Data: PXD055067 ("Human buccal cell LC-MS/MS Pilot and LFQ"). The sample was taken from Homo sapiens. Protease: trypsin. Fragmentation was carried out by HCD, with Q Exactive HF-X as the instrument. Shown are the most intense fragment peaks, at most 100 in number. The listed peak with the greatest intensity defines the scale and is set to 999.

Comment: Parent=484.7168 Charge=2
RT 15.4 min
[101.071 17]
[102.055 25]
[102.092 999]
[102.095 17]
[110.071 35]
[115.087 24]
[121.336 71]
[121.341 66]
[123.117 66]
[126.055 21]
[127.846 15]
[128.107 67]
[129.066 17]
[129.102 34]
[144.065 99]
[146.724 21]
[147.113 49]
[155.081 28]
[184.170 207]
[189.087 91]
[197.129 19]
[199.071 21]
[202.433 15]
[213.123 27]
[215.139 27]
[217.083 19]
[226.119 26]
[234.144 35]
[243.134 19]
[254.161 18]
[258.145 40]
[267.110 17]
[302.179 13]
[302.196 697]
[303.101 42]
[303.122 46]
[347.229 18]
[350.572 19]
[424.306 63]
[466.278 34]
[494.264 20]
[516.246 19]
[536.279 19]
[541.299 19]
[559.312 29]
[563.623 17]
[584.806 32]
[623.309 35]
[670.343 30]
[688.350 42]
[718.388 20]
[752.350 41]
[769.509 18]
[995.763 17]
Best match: DTEEM[Oxidation]LSK (0.90)
Mods: oxidation on M5; Elemental formula: C38H65N9O18S; Calculated monoisotopic mass: 967.4168 Da; Error: +2.3 ppm; Explained intensity: 13%; Protein's organism: Homo sapiens
Peak identities:
y1	147.113
y2	234.144
y3	347.229
y4	494.264
y5	623.309
y6	752.350
b2	217.083
y1-H2O	129.102
y5-CH4SO	559.312
y6-CH4SO	688.350
b2-H2O	199.071
a2	189.087
immonium E	102.055